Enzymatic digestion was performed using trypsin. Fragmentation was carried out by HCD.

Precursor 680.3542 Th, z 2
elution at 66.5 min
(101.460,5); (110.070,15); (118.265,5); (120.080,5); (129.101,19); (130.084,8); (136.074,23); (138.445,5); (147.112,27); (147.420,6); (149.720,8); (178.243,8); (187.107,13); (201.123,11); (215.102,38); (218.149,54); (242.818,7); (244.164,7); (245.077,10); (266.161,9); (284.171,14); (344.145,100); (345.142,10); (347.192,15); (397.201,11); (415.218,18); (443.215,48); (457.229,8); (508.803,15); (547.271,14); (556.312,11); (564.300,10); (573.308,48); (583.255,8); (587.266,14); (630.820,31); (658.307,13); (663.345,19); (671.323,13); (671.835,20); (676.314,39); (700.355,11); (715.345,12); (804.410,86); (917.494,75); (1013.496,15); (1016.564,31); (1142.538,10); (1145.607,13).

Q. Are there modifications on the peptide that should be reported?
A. Modifications to report: none.

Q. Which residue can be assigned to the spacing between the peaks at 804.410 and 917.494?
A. The spacing of 113.084 matches leucine or isoleucine (L/I), whose residue mass is 113.084.

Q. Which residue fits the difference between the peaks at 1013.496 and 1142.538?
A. The gap comes to 129.042. The residue that fits is glutamate (E), residue mass 129.043.

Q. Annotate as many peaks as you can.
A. 344.145 -> b3, 804.410 -> y7, 917.494 -> y8, 218.149 -> y2, 443.215 -> b4, 573.308 -> y10++, 676.314 -> y6, 215.102 -> b2, 630.820 -> y11++, 1016.564 -> y9, 147.112 -> y1, 671.835 -> precursor-NH3++, 129.101 -> y1-H2O, 415.218 -> a4, 1013.496 -> b9, 347.192 -> y3, 547.271 -> y5, 1145.607 -> y10, 187.107 -> a2, 658.307 -> y6-H2O, 201.123 -> y2-NH3, 564.300 -> y10-H2O++, 1142.538 -> b10, 245.077 -> int DE, 457.229 -> int DEVI

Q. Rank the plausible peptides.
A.
1. VDEVIKEAEEAK, probability 0.99

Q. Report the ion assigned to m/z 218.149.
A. That peak, m/z 218.149, is y2: the last 2 residues (AK), charge 1+.

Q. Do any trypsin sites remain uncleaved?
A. The chain stayed uncut after K6, which makes 1.

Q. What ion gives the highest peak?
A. The annotation at m/z 344.145 is b3, which stands for the first 3 residues (VDE), charge 1+.